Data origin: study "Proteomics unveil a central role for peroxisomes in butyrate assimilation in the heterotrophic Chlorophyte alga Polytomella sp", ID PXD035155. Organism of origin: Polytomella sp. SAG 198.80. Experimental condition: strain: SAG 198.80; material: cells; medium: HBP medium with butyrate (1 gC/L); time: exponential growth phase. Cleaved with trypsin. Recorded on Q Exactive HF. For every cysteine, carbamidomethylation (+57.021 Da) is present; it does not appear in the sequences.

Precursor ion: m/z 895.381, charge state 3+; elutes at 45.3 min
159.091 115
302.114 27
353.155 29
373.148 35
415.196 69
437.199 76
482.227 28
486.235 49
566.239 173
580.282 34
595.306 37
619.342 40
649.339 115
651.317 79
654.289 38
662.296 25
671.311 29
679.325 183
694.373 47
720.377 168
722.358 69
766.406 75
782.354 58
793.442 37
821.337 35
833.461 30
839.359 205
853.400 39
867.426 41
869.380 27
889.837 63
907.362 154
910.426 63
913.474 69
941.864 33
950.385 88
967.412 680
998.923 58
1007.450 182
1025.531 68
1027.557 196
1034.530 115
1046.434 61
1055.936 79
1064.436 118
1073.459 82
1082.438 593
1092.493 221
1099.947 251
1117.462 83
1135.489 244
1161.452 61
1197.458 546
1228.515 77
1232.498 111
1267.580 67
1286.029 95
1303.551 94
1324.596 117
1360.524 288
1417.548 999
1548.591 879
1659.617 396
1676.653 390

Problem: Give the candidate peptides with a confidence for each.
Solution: LDWAANLSHQMGYDDAGCIEMMR (prob. 99%)

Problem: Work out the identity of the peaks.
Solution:
437.199,y3
566.239,y4
679.325,y5
839.359,y6
967.412,y8
1082.438,y9
1197.458,y10
1360.524,y11
1417.548,y12
1548.591,y13
1676.653,y14
907.362,y15++
1064.436,y18++
1099.947,y19++
1135.489,y20++
1228.515,y21++
1286.029,y22++
415.196,b3
486.235,b4
671.311,b6
1267.580,b11
1324.596,b12
662.296,y5-NH3
821.337,y6-H2O
950.385,y8-NH3
1659.617,y14-NH3
941.864,y16-H2O++
1055.936,y18-NH3++
654.289,b6-NH3
302.114,internal-DW
353.155,internal-SHQ
373.148,internal-DWA
159.091,imm W

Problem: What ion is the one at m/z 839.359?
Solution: m/z 839.359: y6, the last 6 residues (CIEMMR), charge 1+.

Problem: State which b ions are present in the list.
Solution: b3, b4, b6, b11 and b12.

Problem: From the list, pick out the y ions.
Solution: y3, y4, y5, y6, y8, y9, y10, y11, y12, y13, y14, y15, y18, y19, y20, y21 and y22.